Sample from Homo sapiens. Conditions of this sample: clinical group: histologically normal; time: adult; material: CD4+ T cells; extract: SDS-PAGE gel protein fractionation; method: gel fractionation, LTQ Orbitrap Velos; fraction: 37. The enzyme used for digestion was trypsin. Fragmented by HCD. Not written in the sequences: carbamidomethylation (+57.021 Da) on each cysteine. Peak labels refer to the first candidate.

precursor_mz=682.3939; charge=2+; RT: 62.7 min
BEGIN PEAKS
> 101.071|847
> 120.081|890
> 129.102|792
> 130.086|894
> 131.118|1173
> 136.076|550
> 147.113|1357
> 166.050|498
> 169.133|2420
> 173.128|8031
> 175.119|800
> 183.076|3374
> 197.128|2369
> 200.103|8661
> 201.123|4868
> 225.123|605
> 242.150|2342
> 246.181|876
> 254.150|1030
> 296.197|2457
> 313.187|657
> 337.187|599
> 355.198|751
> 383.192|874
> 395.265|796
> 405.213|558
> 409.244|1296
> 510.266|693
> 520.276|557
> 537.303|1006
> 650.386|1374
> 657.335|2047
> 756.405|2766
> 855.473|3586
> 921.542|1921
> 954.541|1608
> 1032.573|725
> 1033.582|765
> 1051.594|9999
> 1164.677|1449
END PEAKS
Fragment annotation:
147.11  y(1)
246.18  y(2)
409.24  y(3)
537.30  y(4)
650.39  y(5)
921.54  y(8)
201.12  b(2)
129.10  y(1)-H2O
130.09  y(1)-NH3
520.28  y(4)-NH3
1032.57  y(9)-H2O
296.20  b(3)-H2O
173.13  a(2)
405.21  internal LQY
101.07  immonium Q
136.08  immonium Y
1033.58  y(9)-H2O isotope
ID: SLLQ[Deamidated]GTILQYVK, probability 0.95
Formula: C63H106N14O19
Another precursor seems to contribute: AQLPVVVFTFSR (2+), giving y(1) 175.12, b(2) 200.10, b(3) 313.19, y(4) 510.27, y(5) 657.34, y(6) 756.41, y(7) 855.47, y(8) 954.54, y(9) 1051.59, y(10) 1164.68